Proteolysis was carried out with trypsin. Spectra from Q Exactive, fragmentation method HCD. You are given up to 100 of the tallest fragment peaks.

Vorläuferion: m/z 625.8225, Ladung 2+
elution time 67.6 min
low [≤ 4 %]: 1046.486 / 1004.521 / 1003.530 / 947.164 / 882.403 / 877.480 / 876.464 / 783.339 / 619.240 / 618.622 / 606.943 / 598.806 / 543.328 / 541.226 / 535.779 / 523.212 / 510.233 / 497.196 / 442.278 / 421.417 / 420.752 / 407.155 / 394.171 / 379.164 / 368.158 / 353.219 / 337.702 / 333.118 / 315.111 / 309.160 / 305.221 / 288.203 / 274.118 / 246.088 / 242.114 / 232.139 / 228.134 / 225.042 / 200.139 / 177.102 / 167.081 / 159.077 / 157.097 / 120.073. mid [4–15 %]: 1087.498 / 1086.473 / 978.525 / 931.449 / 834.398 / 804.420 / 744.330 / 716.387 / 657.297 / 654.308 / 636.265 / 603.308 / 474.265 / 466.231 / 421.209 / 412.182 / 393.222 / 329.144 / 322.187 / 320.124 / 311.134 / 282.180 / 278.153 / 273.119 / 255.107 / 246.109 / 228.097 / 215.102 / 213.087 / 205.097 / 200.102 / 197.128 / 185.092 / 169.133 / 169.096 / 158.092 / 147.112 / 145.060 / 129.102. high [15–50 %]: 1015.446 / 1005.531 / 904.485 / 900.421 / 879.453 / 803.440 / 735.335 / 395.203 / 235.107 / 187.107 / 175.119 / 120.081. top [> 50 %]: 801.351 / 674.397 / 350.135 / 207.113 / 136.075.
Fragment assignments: 175.119 (y1); 288.203 (y2); 474.265 (y4); 603.308 (y5); 716.387 (y6); 879.453 (y7); 978.525 (y8); 145.060 (b2); 273.119 (b3); 834.398 (b8); 158.092 (y1-NH3); 255.107 (b3-H2O); 136.075 (Y immonium)
Candidate sequences:
1) GSQVYIEGQ(deam)LR 95%
Elemental formula: C54H87N15O19
Explained intensity: 18%
Bonds covered: 9 of 10
Neutral mass: 1249.630 Da
Stretches of unproven order: G1-S2